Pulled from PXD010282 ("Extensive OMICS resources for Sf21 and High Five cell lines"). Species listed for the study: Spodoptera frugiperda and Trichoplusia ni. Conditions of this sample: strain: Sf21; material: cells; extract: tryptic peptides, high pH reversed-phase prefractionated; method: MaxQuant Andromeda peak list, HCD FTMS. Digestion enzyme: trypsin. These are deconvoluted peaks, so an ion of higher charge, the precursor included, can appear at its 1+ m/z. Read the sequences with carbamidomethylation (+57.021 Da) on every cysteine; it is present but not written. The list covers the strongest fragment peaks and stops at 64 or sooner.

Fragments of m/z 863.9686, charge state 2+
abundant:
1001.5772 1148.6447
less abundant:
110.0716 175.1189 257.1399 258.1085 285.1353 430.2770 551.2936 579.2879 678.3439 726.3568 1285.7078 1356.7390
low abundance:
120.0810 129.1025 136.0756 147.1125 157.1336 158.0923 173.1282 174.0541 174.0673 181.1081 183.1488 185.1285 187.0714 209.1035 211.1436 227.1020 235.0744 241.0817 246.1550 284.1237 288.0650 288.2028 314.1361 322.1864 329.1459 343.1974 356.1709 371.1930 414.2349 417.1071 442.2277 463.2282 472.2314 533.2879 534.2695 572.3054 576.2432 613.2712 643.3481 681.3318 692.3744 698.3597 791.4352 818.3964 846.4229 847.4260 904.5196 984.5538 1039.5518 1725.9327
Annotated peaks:
  175.1189 y1
  246.1550 y2
  430.2770 y4
  692.3744 y6
  791.4352 y7
  904.5196 y8
  1001.5772 y9
  1148.6447 y10
  1285.7078 y11
  643.3481 y11 2+
  1356.7390 y12
  187.0714 b2
  258.1085 b3
  371.1930 b4
  442.2277 b5
  579.2879 b6
  726.3568 b7
  158.0923 y1-NH3
  984.5538 y9-NH3
  343.1974 a4
  414.2349 a5
  551.2936 a6
  698.3597 a7
  157.1336 internal AL-CO
  181.1081 internal AH-CO
  183.1488 internal PL-CO
  185.1285 internal AL
  209.1035 internal AH
  211.1436 internal PL
  257.1399 internal HF-CO
  285.1353 internal HF
  322.1864 internal LAH
  356.1709 internal AHF
  572.3054 internal PLVFD
  110.0716 H immonium
  120.0810 F immonium
Ranked matches:
  GEALAHFPLVFDALAR (99%)
Modifications: none | Formula: C81H123N21O21 | Precursor error: +1.4 ppm | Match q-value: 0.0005 | Measured neutral mass: 1725.923 Da | Residues whose order the peaks leave open: G1-E2, F11-D12, A13-L14